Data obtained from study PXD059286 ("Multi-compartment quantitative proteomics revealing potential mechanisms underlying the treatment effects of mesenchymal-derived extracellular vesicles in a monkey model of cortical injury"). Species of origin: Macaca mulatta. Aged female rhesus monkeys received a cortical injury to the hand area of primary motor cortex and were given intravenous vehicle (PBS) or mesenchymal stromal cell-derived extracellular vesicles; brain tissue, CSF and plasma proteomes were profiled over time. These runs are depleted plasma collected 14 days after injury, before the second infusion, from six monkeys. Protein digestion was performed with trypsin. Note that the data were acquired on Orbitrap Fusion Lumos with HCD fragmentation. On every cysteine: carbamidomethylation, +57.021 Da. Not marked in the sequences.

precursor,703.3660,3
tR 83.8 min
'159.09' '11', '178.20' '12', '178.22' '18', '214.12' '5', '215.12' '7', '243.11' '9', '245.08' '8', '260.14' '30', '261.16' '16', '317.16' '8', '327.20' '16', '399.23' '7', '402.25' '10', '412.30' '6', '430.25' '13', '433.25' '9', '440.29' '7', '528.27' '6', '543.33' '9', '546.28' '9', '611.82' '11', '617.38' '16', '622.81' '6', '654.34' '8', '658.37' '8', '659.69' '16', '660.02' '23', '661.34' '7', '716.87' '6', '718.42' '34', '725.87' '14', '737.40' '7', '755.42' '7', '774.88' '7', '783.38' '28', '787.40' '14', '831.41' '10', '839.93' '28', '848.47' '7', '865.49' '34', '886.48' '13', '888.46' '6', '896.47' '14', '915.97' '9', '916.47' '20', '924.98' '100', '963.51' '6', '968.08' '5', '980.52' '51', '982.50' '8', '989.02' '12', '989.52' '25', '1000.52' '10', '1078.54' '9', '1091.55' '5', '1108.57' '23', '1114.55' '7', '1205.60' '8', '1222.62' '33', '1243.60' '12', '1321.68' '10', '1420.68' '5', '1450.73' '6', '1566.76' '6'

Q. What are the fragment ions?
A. 261.16 (y2), 617.38 (y5), 718.42 (y6), 865.49 (y7), 433.25 (y7 2+), 980.52 (y8), 1108.57 (y9), 1222.62 (y10), 611.82 (y10 2+), 1321.68 (y11), 661.34 (y11 2+), 1450.73 (y12), 725.87 (y12 2+), 783.38 (y13 2+), 839.93 (y14 2+), 896.47 (y15 2+), 924.98 (y16 2+), 989.02 (y17 2+), 659.69 (y17 3+), 260.14 (b2), 317.16 (b3), 430.25 (b4), 543.33 (b5), 787.40 (b7), 886.48 (b8), 1000.52 (b9), 1243.60 (b11), 848.47 (y7-NH3), 1091.55 (y9-NH3), 546.28 (y9-NH3 2+), 1205.60 (y10-NH3), 716.87 (y12-H2O 2+), 831.41 (y14-NH3 2+), 916.47 (y16-NH3 2+), 243.11 (b2-NH3), 982.50 (b9-H2O), 915.97 (b16-NH3 2+), 402.25 (a4), 214.12 (VN internal), 245.08 (DE internal), 399.23 (GLID internal), 660.02 (y17 3+ 13C), 989.52 (y17 2+ 13C)

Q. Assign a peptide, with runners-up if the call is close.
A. MKGLIDEVNQDFTSRINK
Confidence: very strong, 99%